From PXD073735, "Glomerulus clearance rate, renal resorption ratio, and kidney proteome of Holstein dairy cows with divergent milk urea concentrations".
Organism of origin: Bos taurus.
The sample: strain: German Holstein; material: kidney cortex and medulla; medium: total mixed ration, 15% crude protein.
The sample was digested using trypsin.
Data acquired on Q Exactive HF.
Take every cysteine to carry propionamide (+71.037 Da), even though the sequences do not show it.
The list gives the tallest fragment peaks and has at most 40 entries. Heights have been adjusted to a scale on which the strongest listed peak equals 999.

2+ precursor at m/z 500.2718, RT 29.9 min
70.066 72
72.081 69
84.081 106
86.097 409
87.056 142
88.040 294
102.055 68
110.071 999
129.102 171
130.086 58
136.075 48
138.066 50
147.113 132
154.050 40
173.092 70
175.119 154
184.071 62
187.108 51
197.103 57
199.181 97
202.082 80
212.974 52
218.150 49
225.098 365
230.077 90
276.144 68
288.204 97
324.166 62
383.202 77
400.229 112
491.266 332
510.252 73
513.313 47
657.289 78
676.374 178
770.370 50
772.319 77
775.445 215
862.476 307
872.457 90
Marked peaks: 175.119 y(1) | 400.229 y(3) | 513.313 y(4) | 676.374 y(5) | 775.445 y(6) | 862.476 y(7) | 225.098 b(2) | 324.166 b(3) | 383.202 y(3)-NH3 | 197.103 a(2) | 491.266 prec-H2O^2 | 187.108 internal SV | 70.066 P immonium | 72.081 V immonium | 86.097 L/I immonium | 110.071 H immonium | 136.075 Y immonium
Proposed sequence: HSVYIPQR (prob. 0.99)
Modifications: none | Mass error: -0.7 ppm | Matched intensity: 63% | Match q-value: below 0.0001 | Taxon: Bos taurus | Neutral mass: 998.529 Da